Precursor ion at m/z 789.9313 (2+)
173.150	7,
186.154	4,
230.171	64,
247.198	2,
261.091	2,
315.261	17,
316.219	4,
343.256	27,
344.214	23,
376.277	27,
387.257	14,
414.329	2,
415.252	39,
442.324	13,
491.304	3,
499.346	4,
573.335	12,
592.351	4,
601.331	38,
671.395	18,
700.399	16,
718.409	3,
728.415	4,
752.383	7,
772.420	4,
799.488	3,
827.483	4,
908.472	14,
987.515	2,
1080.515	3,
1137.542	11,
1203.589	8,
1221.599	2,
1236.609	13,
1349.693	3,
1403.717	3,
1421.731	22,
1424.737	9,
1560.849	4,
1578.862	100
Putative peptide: [+229.1629]-IVGGDGVC[+57.0215]TDK[+229.1629], 99%
PTMs: a TMT 6/10/11-plex tag on the N-terminus, carbamidomethylation on C8 and a TMT 6/10/11-plex tag on K11
Calculated monoisotopic mass: 1577.8489 Da
Intensity explained: 62%
Bond coverage: 9 of 10
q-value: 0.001
Protein match: ABC-type transporter, periplasmic component: HAAT family (livK2, Q0K7B6)
Protein positions: 272-282
Protein's organism: Cupriavidus necator
Observed mass: 1577.848 Da
Interpreted peaks: {"whole tag": 230.17, "a1": 315.26, "b1": 343.26, "y1": 376.28, "a2": 414.33, "b2": 442.32, "y2": 491.30, "b3": 499.35, "y3": 592.35, "b5": 671.40, "b6": 728.42, "y4": 752.38, "a7": 799.49, "b7": 827.48, "y6": 908.47, "b8": 987.52, "y8": 1080.52, "y9": 1137.54, "b10": 1203.59, "y10": 1236.61, "parent": 1578.86}

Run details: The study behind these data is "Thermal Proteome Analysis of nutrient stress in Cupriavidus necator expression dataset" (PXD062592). Source species: Cupriavidus necator H16. Sample details: strain: H16; material: cells. Digestion enzyme: trypsin. Acquired on Q Exactive. Note that fragments of known charge are reported as if singly charged.